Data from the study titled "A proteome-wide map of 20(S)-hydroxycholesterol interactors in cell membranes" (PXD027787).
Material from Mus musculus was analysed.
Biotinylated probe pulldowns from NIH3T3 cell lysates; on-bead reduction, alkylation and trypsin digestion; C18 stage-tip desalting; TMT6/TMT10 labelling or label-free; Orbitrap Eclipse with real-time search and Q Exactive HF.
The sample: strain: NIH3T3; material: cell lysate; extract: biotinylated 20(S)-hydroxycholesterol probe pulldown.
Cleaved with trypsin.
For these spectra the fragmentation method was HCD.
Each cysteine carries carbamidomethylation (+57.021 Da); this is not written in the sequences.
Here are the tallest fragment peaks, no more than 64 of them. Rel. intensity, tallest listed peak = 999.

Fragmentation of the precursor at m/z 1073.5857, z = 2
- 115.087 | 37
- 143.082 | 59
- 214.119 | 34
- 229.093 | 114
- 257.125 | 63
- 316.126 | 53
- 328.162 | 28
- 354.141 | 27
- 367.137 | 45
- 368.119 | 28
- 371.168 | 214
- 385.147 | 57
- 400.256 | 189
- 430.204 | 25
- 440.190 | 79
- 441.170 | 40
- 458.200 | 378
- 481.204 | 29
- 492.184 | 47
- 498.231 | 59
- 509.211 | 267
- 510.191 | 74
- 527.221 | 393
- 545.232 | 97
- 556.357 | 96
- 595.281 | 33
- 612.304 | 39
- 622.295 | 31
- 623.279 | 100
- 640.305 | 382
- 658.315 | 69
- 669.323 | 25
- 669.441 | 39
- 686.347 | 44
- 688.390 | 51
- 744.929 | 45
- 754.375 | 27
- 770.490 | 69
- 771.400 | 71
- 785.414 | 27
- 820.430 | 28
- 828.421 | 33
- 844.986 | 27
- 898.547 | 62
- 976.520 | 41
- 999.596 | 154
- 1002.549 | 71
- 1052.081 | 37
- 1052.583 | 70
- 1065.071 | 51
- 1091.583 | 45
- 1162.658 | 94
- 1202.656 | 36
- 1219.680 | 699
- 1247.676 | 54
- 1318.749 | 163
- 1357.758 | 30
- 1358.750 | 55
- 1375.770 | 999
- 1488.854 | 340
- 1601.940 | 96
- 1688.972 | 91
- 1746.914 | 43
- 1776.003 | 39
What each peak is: 400.256 is y(4) | 556.357 is y(5) +R | 669.441 is y(6) +L | 770.490 is y(7) +T | 898.547 is y(8) +Q | 999.596 is y(9) +T | 1162.658 is y(10) +Y | 1219.680 is y(11) +G | 1318.749 is y(12) +V | 1375.770 is y(13) +G | 688.390 is y(13)^2 | 1488.854 is y(14) +I | 744.929 is y(14)^2 | 1601.940 is y(15) +L | 1688.972 is y(16) +S | 844.986 is y(16)^2 | 1776.003 is y(17) +S | 1002.549 is y(19)^2 +NN | 143.082 is b(1) +(+43.01)-V | 257.125 is b(2) +N | 371.168 is b(3) +N | 458.200 is b(4) +S | 545.232 is b(5) +S | 658.315 is b(6) +L | 771.400 is b(7) +I | 828.421 is b(8) +G | 1746.914 is b(16) | 1202.656 is y(11)-NH3 | 1357.758 is y(13)-H2O | 1358.750 is y(13)-NH3 | 354.141 is b(3)-NH3 | 440.190 is b(4)-H2O | 441.170 is b(4)-NH3 | 527.221 is b(5)-H2O | 640.305 is b(6)-H2O | 754.375 is b(7)-NH3 | 115.087 is a(1) | 430.204 is a(4) | 1065.071 is prec-NH3^2 | 214.119 is internal GVG | 229.093 is internal NN | 316.126 is internal NNS
Peptide candidates:
- (+43.01)-VNNSSLIGVGYTQTLRPGVK (0.90)
PTMs: carbamylation on the N-terminus
Formula: C93H156N28O30
Monoisotopic mass: 2145.1542 Da
Mass error: +1.2 ppm
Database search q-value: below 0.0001
Taxon: Mus musculus
Neutral mass: 2145.157 Da
Stretches of unproven order: P17-K20